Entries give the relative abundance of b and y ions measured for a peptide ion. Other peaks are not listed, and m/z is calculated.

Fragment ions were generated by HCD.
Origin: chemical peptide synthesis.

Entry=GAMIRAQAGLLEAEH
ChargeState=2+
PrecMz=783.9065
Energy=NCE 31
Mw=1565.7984
|#|m/z|rel_int|annotation|
|---:|---:|---:|---:|
|1|156.077|100|y1|
|2|260.106|3|b3|
|3|285.119|19|y2|
|4|356.156|23|y3|
|5|428.727|2|b9^2+|
|6|485.199|11|y4|
|7|485.269|8|b10^2+|
|8|529.292|4|b5|
|9|541.811|7|b11^2+|
|10|597.815|3|y11^2+|
|11|598.283|8|y5|
|12|600.329|3|b6|
|13|606.332|8|b12^2+|
|14|641.850|2|b13^2+|
|15|654.357|2|y12^2+|
|16|706.372|2|b14^2+|
|17|711.367|2|y6|
|18|719.877|2|y13^2+|
|19|728.387|7|b7|
|20|755.396|1|y14^2+|
|21|768.389|5|y7|
|22|799.424|8|b8|
|23|839.426|4|y8|
|24|856.446|8|b9|
|25|969.530|23|b10|
|26|1038.521|3|y10|
|27|1082.614|17|b11|
|28|1194.623|2|y11|
|29|1211.656|26|b12|
|30|1282.694|19|b13|
|31|1411.736|55|b14|

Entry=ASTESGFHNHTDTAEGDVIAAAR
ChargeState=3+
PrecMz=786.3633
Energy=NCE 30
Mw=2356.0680
|#|m/z|rel_int|annotation|
|---:|---:|---:|---:|
|1|159.076|21|b2|
|2|175.119|20|y1|
|3|246.156|7|y2|
|4|260.124|5|b3|
|5|317.193|14|y3|
|6|388.230|45|y4|
|7|389.167|9|b4|
|8|476.199|6|b5|
|9|501.314|57|y5|
|10|534.728|9|b10^2+|
|11|585.252|9|b11^2+|
|12|600.383|49|y6|
|13|642.766|22|b12^2+|
|14|680.289|7|b7|
|15|693.289|22|b13^2+|
|16|713.850|6|y14^2+|
|17|715.410|25|y7|
|18|728.808|15|b14^2+|
|19|770.871|10|y15^2+|
|20|772.431|100|y8|
|21|793.329|15|b15^2+|
|22|817.348|7|b8|
|23|821.840|6|b16^2+|
|24|839.401|23|y16^2+|
|25|879.354|24|b17^2+|
|26|901.474|71|y9|
|27|912.935|8|y17^2+|
|28|928.888|6|b18^2+|
|29|931.390|5|b9|
|30|941.446|27|y18^2+|
|31|972.511|35|y10|
|32|984.962|52|y19^2+|
|33|1049.483|21|y20^2+|
|34|1068.449|6|b10|
|35|1073.559|33|y11|
|36|1100.007|16|y21^2+|
|37|1143.523|3|y22^2+|
|38|1188.585|22|y12|
|39|1284.524|3|b12|
|40|1289.633|16|y13|
|41|1426.692|7|y14|
|42|1540.735|4|y15|

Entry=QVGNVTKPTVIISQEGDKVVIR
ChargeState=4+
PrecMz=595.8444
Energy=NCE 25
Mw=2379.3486
|#|m/z|rel_int|annotation|
|---:|---:|---:|---:|
|1|175.119|3|y1|
|2|228.134|15|b2|
|3|285.156|1|b3|
|4|288.203|2|y2|
|5|307.721|4|y5^2+|
|6|365.235|1|y6^2+|
|7|387.271|3|y3|
|8|393.745|3|y7^2+|
|9|399.199|1|b4|
|10|415.238|6|y11^3+|
|11|452.933|10|y12^3+|
|12|458.267|2|y8^2+|
|13|485.956|1|y13^3+|
|14|486.340|3|y4|
|15|498.267|2|b5|
|16|522.296|5|y9^2+|
|17|551.989|34|y15^3+|
|18|565.812|67|y10^2+|
|19|569.335|1|b11^2+|
|20|594.688|10|y16^3+|
|21|599.315|3|b6|
|22|614.435|3|y5|
|23|622.354|100|y11^2+|
|24|628.370|26|y17^3+|
|25|661.393|22|y18^3+|
|26|678.896|55|y12^2+|
|27|698.392|1|b20^3+|
|28|699.407|5|y19^3+|
|29|718.414|97|y20^3+|
|30|727.410|1|b7|
|31|728.430|13|y13^2+|
|32|751.437|8|y21^3+|
|33|778.954|7|y14^2+|
|34|786.483|3|y7|
|35|827.480|41|y15^2+|
|36|891.528|1|y16^2+|
|37|915.526|2|y8|
|38|942.052|2|y17^2+|
|39|1024.579|1|b10|
|40|1103.626|1|b21^2+|
|41|1130.616|2|y10|

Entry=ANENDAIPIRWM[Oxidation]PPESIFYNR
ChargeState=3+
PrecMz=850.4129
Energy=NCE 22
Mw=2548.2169
|#|m/z|rel_int|annotation|
|---:|---:|---:|---:|
|1|186.087|4|b2|
|2|289.162|1|y2|
|3|300.150|1|y4^2+|
|4|315.130|4|b3|
|5|429.173|2|b4|
|6|452.225|1|y3|
|7|513.256|1|y8^2+|
|8|544.200|4|b5|
|9|547.783|1|b10^2+|
|10|561.783|15|y9^2+|
|11|615.237|5|b6|
|12|635.300|1|y10^2+|
|13|640.823|1|b11^2+|
|14|714.340|6|b12^2+|
|15|728.321|12|b7|
|16|762.867|1|b13^2+|
|17|799.410|1|y6|
|18|806.390|5|y12^2+|
|19|825.374|1|b8|
|20|862.932|1|y13^2+|
|21|911.459|100|y14^2+|
|22|928.452|1|y7|
|23|938.458|1|b9|
|24|968.001|11|y15^2+|
|25|1003.519|9|y16^2+|
|26|1025.505|1|y8|
|27|1061.033|6|y17^2+|
|28|1094.559|1|b10|
|29|1118.054|8|y18^2+|
|30|1122.558|9|y9|
|31|1182.576|3|y19^2+|
|32|1280.638|1|b11|
|33|1427.674|2|b12|
|34|1455.673|1|y11|

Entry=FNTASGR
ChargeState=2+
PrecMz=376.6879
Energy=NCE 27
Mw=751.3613
|#|m/z|rel_int|annotation|
|---:|---:|---:|---:|
|1|175.119|63|y1|
|2|262.119|40|b2|
|3|319.172|36|y3|
|4|390.210|41|y4|
|5|491.257|100|y5|
|6|605.300|39|y6|

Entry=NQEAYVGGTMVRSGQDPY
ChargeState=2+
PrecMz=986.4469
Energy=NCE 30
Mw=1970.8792
|#|m/z|rel_int|annotation|
|---:|---:|---:|---:|
|1|243.109|49|b2|
|2|279.134|39|y2|
|3|372.151|38|b3|
|4|443.188|48|b4|
|5|606.252|18|b5|
|6|822.374|17|y7|
|7|895.910|7|b17^2+|
|8|1052.483|11|y9|
|9|1153.531|9|y10|
|10|1210.552|12|y11|
|11|1267.574|100|y12|
|12|1366.642|35|y13|
|13|1529.705|27|y14|
|14|1600.742|14|y15|

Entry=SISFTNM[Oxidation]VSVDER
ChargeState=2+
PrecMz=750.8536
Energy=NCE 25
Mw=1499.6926
|#|m/z|rel_int|annotation|
|---:|---:|---:|---:|
|1|175.119|13|y1|
|2|201.123|41|b2|
|3|288.155|26|b3|
|4|304.162|37|y2|
|5|419.188|46|y3|
|6|435.224|5|b4|
|7|483.221|8|y8^2+|
|8|518.257|23|y4|
|9|533.745|30|y9^2+|
|10|536.271|9|b5|
|11|605.289|100|y5|
|12|607.280|42|y10^2+|
|13|650.796|91|y11^2+|
|14|704.357|56|y6|
|15|707.338|10|y12^2+|
|16|797.350|9|b7|
|17|851.393|31|y7|
|18|896.418|4|b8|
|19|965.436|74|y8|
|20|1066.483|86|y9|
|21|1213.552|24|y10|
|22|1300.584|53|y11|